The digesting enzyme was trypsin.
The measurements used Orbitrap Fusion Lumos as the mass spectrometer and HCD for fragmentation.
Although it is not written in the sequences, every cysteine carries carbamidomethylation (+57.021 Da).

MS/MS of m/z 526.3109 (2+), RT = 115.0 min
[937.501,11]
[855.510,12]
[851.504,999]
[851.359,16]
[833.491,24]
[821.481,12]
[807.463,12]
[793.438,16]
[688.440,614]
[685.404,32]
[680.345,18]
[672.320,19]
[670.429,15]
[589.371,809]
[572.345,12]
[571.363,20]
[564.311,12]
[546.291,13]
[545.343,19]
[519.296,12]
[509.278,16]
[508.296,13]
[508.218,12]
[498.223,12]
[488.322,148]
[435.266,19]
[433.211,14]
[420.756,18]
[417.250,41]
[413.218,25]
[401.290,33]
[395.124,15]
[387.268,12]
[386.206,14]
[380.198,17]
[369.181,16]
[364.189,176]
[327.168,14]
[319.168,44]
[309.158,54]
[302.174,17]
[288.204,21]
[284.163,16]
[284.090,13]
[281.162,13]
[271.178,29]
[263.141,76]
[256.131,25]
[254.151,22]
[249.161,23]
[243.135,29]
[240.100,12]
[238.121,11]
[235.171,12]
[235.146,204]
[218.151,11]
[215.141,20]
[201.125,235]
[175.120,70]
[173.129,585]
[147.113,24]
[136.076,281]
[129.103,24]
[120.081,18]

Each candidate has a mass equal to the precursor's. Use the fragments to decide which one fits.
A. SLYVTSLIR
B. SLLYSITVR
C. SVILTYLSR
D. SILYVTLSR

Answer: A
Number of matched b and y ions: 10 for A, 5 for B, 1 for C and 3 for D.

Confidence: 0.99
Peak identities: 136.076: imm. Y; 173.129: a2; 175.120: y1; 201.125: b2; 235.146: internal-YV-CO; 263.141: internal-YV; 271.178: y2-NH3; 284.163: internal-TSL-H2O; 288.204: y2; 302.174: internal-TSL; 364.189: b3; 401.290: y3; 417.250: y7-H2O++; 488.322: y4; 546.291: b5-H2O; 564.311: b5; 571.363: y5-H2O; 572.345: y5-NH3; 589.371: y5; 670.429: y6-H2O; 688.440: y6; 833.491: y7-H2O; 851.504: y7